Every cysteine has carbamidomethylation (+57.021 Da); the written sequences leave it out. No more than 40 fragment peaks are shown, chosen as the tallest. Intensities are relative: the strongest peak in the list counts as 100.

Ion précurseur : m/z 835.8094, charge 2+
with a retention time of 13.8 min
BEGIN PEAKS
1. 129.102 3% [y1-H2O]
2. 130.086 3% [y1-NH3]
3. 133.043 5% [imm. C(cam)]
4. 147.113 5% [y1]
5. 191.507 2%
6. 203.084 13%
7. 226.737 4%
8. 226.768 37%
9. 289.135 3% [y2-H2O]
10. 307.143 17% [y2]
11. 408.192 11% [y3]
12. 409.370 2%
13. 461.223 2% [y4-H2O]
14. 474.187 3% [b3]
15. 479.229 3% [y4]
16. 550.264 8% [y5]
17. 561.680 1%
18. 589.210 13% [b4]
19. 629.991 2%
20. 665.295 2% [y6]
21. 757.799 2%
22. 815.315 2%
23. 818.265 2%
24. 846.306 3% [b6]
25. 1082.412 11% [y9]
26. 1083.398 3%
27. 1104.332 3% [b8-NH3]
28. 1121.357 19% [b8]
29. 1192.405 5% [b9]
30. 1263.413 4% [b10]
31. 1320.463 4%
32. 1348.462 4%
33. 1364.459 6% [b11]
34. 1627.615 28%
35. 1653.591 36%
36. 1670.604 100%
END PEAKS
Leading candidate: [+43.0058]-NCRDPCCDAATCK
Conf.: 0.85
Lower-ranked matches: none of these, probability 0.15
Mods: carbamylation on the N-terminus
Error: -1.4 ppm
Backbone bonds with an ion: 9 of 12
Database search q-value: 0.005
Measured neutral mass: 1669.604 Da
Residues whose order the peaks leave open: N1-R3, P5-C6

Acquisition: Pooled venom per species (30 µg) reduced, alkylated, FASP trypsin digestion, StageTip C18 desalting; 100 ng injected in triplicate on PepMap Neo C18 nanoLC, Orbitrap Exploris 480, positive DDA top-20 HCD. The sample: material: venom (pooled per species); extract: in-solution tryptic digest (FASP); setting: wild-caught, Amazon rainforest. The peptides result from digestion with trypsin. Which instrument? Orbitrap Exploris 480.